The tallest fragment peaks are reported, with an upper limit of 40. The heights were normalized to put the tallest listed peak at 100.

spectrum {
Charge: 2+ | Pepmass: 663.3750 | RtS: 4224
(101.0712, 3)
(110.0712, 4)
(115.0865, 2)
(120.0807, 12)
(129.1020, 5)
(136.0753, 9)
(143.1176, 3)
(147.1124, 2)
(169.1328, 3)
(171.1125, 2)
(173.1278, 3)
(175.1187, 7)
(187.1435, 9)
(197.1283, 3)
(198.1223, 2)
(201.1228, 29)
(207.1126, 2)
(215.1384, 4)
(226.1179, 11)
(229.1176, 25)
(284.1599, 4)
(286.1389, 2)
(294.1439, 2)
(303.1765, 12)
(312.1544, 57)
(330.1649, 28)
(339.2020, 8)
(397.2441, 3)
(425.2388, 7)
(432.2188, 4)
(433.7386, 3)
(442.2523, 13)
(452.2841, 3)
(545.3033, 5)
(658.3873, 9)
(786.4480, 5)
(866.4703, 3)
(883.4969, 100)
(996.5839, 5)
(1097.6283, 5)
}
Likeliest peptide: DLTIPQLIEQR
Conf.: 99%
Modifications: none
Molecular formula: C58H100N16O19
Intensity explained: 86%
From protein: Multifunctional protein r (r, P05990)
Residues: 378-388
Taxon: Drosophila melanogaster
Peak assignments: 175.1187 -> y1 | 303.1765 -> y2 | 432.2188 -> y3 | 545.3033 -> y4 | 658.3873 -> y5 | 786.4480 -> y6 | 883.4969 -> y7 | 442.2523 -> y7^2+ | 996.5839 -> y8 | 1097.6283 -> y9 | 229.1176 -> b2 | 330.1649 -> b3 | 866.4703 -> y7-NH3 | 433.7386 -> y7-NH3^2+ | 312.1544 -> b3-H2O | 425.2388 -> b4-H2O | 201.1228 -> a2 | 187.1435 -> int LT-CO | 197.1283 -> int LT-H2O | 198.1223 -> int PQ-CO | 215.1384 -> int LT | 226.1179 -> int PQ | 339.2020 -> int IPQ | 452.2841 -> int IPQL | 101.0712 -> Imm-Q

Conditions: Biological source: Drosophila melanogaster. Proteolytic enzyme: trypsin. Fragment spectra were generated by HCD and measured on Q Exactive.